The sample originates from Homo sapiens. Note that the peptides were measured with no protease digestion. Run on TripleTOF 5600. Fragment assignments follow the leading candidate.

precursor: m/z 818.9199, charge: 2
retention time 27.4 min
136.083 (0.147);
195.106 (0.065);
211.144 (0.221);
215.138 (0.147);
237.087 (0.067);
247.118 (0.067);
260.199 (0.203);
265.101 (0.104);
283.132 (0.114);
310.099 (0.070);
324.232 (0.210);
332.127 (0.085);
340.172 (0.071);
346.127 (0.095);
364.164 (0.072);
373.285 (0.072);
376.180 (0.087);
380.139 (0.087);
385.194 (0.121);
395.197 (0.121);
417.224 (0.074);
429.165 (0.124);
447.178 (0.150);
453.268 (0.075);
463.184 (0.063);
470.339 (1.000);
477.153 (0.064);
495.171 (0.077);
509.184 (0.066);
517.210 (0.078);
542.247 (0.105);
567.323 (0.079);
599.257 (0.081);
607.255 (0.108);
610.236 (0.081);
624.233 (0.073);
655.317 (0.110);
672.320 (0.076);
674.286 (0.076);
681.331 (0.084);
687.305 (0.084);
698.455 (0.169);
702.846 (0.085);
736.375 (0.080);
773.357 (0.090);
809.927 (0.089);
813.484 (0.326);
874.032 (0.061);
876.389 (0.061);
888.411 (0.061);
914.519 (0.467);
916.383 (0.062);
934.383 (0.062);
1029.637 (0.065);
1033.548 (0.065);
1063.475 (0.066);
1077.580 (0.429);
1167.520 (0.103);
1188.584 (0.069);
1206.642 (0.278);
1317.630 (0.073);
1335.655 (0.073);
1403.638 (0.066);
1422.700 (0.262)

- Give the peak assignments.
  [(211.144, "internal IP"), (215.138, "b2"), (260.199, "y2"), (324.232, "internal IPL"), (346.127, "internal SEE"), (373.285, "y3"), (447.178, "internal TSEE"), (470.339, "y4"), (542.247, "b5-H2O"), (698.455, "y6"), (702.846, "y12-H2O++"), (809.927, "prec-H2O++"), (813.484, "y7"), (914.519, "y8"), (1077.580, "y9"), (1167.520, "b10"), (1206.642, "y10"), (1335.655, "y11"), (1422.700, "y12")]

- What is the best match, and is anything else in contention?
  - LTSEEYTDDIPLLK [very high, 99%]